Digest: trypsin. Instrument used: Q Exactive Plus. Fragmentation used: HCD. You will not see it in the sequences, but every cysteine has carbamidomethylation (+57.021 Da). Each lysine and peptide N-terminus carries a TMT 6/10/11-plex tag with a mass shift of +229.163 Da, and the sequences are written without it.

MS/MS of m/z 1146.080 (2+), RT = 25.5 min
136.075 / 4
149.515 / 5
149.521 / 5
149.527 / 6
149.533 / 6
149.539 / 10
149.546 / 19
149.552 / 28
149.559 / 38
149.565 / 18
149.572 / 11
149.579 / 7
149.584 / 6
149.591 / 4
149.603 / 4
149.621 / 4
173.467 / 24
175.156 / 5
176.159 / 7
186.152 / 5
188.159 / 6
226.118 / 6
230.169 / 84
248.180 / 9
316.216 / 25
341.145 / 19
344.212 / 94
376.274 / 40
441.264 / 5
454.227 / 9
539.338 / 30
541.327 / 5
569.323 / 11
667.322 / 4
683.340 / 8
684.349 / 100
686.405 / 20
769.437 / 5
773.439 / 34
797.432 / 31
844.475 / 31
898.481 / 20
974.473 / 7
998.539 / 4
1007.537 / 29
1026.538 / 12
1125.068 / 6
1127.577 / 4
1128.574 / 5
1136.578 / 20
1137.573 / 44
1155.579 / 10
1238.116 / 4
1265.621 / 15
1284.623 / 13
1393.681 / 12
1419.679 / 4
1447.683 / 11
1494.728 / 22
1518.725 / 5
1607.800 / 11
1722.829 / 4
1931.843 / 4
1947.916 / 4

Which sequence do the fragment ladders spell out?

The precursor at m/z 1146.080, charge 2+, has a neutral mass of 2290.145 Da.

y-ion ladder, read starting at the C-terminus, from H2O plus a proton (19.018):
y1 376.274: +357.256 = K(+229.16)
y2 539.338: +163.064 = Y
y3 686.405: +147.067 = F
y4 773.439: +87.034 = S
y5 844.475: +71.036 = A
y6 1007.537: +163.062 = Y
y7 1136.578: +129.041 = E
y8 1265.621: +129.043 = E
y9 1393.681: +128.060 = Q
y10 1494.728: +101.047 = T
y11 1607.800: +113.072 = L/I
y12 1722.829: +115.029 = D
Remaining mass between the last y ion and MH+: 568.32 = a stretch that the mass alone does not identify

For the b series, read from the N-terminus and start from a proton (1.007):
b1 344.212: +343.205 = N with the terminal +229.16
b2 441.264: +97.052 = P
b3 569.323: +128.059 = Q
b4 684.349: +115.026 = D
b5 797.432: +113.083 = L/I
b6 898.481: +101.049 = T
b7 1026.538: +128.057 = Q
b8 1155.579: +129.041 = E
b9 1284.623: +129.044 = E
b10 1447.683: +163.060 = Y
b11 1518.725: +71.042 = A

Calculated mass 2290.152 Da; matched peptide NPQDITQEEYASFYK. These steps cannot tell L from I.

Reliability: firm, 99%
Ions assigned:
- imm Y, 136.075
- internal PQ, 226.118
- cleaved tag, 230.169
- a1, 316.216
- internal PQD, 341.145
- b1, 344.212
- y1, 376.274
- b2, 441.264
- internal PQDI, 454.227
- y2, 539.338
- a3, 541.327
- b3, 569.323
- b4-NH3, 667.322
- b4, 684.349
- y3, 686.405
- a5, 769.437
- y4, 773.439
- b5, 797.432
- y5, 844.475
- b6, 898.481
- y14(2+), 974.473
- a7, 998.539
- y6, 1007.537
- b7, 1026.538
- y7, 1136.578
- precursor-NH3(2+), 1137.573
- b8, 1155.579
- y8, 1265.621
- b9, 1284.623
- y9, 1393.681
- b10, 1447.683
- y10, 1494.728
- b11, 1518.725
- y11, 1607.800
- y12, 1722.829